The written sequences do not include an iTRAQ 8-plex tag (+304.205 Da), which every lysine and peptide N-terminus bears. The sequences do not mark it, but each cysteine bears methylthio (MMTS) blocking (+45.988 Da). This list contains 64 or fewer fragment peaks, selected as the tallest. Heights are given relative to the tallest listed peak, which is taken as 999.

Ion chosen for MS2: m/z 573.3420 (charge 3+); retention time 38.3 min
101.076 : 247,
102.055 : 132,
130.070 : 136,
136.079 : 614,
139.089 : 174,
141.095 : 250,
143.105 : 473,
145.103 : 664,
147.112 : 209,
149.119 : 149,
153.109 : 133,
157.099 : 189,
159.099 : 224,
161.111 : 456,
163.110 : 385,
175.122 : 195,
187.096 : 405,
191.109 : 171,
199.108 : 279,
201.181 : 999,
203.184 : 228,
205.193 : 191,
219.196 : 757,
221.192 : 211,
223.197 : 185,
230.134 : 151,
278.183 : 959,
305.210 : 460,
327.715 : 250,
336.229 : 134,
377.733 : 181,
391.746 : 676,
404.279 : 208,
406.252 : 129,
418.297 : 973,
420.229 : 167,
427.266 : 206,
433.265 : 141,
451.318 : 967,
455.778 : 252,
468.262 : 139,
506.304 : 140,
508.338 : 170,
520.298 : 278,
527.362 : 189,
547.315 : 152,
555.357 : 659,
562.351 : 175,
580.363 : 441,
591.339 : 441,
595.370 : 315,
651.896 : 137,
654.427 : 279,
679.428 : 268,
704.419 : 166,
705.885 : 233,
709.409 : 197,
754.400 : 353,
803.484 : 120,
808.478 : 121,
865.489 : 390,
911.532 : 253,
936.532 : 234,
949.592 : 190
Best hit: LHVQAGEVEK
Probability correct: 99%
Other possibilities: none
Mods: only the fixed ones
Monoisotopic mass: 1716.9984 Da
Backbone bonds with an ion: 9 of 9
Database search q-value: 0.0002
Protein: Putative pentatricopeptide (Lalb_Chr14g0365771, A0A6A4PEH4)
Residues: 499-508
Precursor neutral mass: 1717.004 Da
Order not fixed by the main ion series: none
Annotation: 102.06 = imm(E), 278.18 = b(2)++, 327.72 = b(3)++, 391.75 = b(4)++, 418.30 = b(1)+, 427.27 = b(5)++, 451.32 = y(1)+, 455.78 = b(6)++, 520.30 = b(7)++, 527.36 = a(2)+, 555.36 = b(2)+, 562.35 = y(2)-H2O+, 580.36 = y(2)+, 654.43 = b(3)+, 679.43 = y(3)+, 808.48 = y(4)+, 865.49 = y(5)+, 936.53 = y(6)+

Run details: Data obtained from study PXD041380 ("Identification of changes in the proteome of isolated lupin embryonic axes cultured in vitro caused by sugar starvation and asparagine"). The study's record names Lupinus albus and Lupinus mutabilis. The peptides result from digestion with trypsin. Data were collected on Q Exactive.